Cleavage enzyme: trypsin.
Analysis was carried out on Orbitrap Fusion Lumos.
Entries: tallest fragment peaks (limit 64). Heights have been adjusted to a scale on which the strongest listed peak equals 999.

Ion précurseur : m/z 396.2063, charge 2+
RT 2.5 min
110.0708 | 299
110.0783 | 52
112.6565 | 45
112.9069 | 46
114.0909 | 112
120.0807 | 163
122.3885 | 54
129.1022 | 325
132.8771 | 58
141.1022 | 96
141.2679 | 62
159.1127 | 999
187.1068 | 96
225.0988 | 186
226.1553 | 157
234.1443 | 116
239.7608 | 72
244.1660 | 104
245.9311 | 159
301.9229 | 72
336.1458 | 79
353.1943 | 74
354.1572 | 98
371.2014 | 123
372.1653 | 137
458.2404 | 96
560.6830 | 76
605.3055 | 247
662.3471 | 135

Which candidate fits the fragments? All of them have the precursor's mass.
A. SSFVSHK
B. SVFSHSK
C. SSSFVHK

Option: B; peptide: SVFSHSK. The counts of b and y ions that match are 1 for A, 5 for B and 0 for C.

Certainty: very likely
Assigned peaks: imm H 110.07, imm F 120.08, y1-H2O 129.10, a2 159.11, b2 187.11, int. SH 225.10, y2 234.14, y3-H2O 353.19, int. FSH-H2O 354.16, y3 371.20, int. FSH 372.17, y4 458.24, y5 605.31